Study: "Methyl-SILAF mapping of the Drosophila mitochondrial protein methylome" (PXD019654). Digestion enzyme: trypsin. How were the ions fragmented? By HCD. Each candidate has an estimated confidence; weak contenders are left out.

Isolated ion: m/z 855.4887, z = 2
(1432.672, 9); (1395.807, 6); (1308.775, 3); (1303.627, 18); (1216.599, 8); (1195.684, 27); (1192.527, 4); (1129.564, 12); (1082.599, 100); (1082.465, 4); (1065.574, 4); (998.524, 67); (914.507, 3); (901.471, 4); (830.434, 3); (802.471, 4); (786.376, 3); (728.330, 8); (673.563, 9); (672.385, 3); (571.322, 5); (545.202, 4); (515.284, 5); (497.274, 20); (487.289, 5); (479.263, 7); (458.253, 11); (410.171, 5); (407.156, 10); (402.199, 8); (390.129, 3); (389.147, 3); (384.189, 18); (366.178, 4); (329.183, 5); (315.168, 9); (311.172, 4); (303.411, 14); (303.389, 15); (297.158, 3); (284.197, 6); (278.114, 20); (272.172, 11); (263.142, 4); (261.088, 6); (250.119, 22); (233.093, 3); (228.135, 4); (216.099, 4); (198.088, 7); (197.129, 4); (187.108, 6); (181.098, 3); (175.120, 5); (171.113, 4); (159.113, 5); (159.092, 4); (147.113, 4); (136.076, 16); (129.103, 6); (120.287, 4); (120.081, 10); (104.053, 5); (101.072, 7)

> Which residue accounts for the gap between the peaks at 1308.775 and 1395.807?
The two peaks differ by 87.032; this matches serine (S), residue mass 87.032.

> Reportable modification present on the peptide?
Modifications to report: none.

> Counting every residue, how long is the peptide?
It contains 16 residues.

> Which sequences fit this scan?
SVQSIIPALELANAQR
Estimated probability: 99%

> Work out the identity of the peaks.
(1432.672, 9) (n/a); (1395.807, 6) (y13); (1308.775, 3) (y12); (1303.627, 18) (n/a); (1216.599, 8) (n/a); (1195.684, 27) (y11); (1192.527, 4) (n/a); (1129.564, 12) (n/a); (1082.599, 100) (y10); (1082.465, 4) (n/a); (1065.574, 4) (y10-17); (998.524, 67) (n/a); (914.507, 3) (y8); (901.471, 4) (n/a); (830.434, 3) (n/a); (802.471, 4) (n/a); (786.376, 3) (n/a); (728.330, 8) (n/a); (673.563, 9) (n/a); (672.385, 3) (y6); (571.322, 5) (n/a); (545.202, 4) (n/a); (515.284, 5) (b5); (497.274, 20) (b5-18); (487.289, 5) (a5); (479.263, 7) (n/a); (458.253, 11) (n/a); (410.171, 5) (n/a); (407.156, 10) (n/a); (402.199, 8) (b4); (390.129, 3) (n/a); (389.147, 3) (n/a); (384.189, 18) (b4-18); (366.178, 4) (n/a); (329.183, 5) (int. QSI); (315.168, 9) (b3); (311.172, 4) (int. QSI-18); (303.411, 14) (n/a); (303.389, 15) (n/a); (297.158, 3) (b3-18); (284.197, 6) (n/a); (278.114, 20) (n/a); (272.172, 11) (n/a); (263.142, 4) (n/a); (261.088, 6) (n/a); (250.119, 22) (n/a); (233.093, 3) (n/a); (228.135, 4) (n/a); (216.099, 4) (n/a); (198.088, 7) (n/a); (197.129, 4) (n/a); (187.108, 6) (b2); (181.098, 3) (n/a); (175.120, 5) (y1); (171.113, 4) (n/a); (159.113, 5) (a2); (159.092, 4) (n/a); (147.113, 4) (n/a); (136.076, 16) (n/a); (129.103, 6) (n/a); (120.287, 4) (n/a); (120.081, 10) (n/a); (104.053, 5) (n/a); (101.072, 7) (imm. Q)

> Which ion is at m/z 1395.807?
m/z 1395.807, ion y13, the last 13 residues (SIIPALELANAQR), charge 1+.

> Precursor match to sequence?
The calculated m/z comes out at 855.4809, for an error of +9.2 ppm.

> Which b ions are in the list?
b2, b3, b4 and b5.